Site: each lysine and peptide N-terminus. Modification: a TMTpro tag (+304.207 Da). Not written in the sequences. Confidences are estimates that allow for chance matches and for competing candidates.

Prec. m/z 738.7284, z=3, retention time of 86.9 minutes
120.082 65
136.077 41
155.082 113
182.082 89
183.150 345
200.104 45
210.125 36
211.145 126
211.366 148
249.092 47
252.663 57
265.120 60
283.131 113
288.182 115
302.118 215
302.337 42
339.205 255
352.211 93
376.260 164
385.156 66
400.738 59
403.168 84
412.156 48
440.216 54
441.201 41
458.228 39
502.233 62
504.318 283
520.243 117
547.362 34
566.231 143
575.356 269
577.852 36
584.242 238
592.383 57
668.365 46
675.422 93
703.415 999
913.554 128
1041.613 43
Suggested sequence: AQAQPIQLTDLFPGM(+15.99)TY
Match confidence: 0.50
Runners-up: AQAQPIQLTDLFP(+15.99)GMTY - 0.45
These differ only in where the modification sits.
Protein: Neurofascin (Nfasc, Q810U3)
Location: 1057-1073
Measured neutral mass: 2213.163 Da
Explained peaks, assuming the first: 120.08 F immonium; 136.08 Y immonium; 155.08 int(PG); 182.08 y1; 183.15 int(PI-28); 200.10 int(QA); 211.15 int(PI); 249.09 int(M(+15.99)T); 265.12 y2-18; 283.13 y2; 302.12 int(PGM(+15.99)); 339.21 int(QPI); 376.26 b1; 403.17 int(PGM(+15.99)T); 412.16 y3-18; 458.23 int(QLTD); 504.32 b2; 520.24 y5-64; 547.36 a3; 566.23 y5-18; 575.36 b3; 584.24 y5; 668.37 int(PIQLTD); 675.42 a4; 703.42 b4; 913.55 b6; 1041.61 b7

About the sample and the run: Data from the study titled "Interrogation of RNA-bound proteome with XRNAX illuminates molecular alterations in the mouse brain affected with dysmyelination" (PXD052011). The sample derives from Mus musculus. Trizol phase separation; XRNAX interphase extraction after 254 nm UV crosslinking, silica purification, RNase A; trypsin digestion, on-column TMT labelling, high-pH fractionation; nano-LC PepMap C18, Q Exactive HF-X, HCD, data-dependent acquisition. Experimental condition: material: whole brain. Enzyme used for proteolysis: trypsin. Spectra from Q Exactive HF-X, fragmentation method HCD.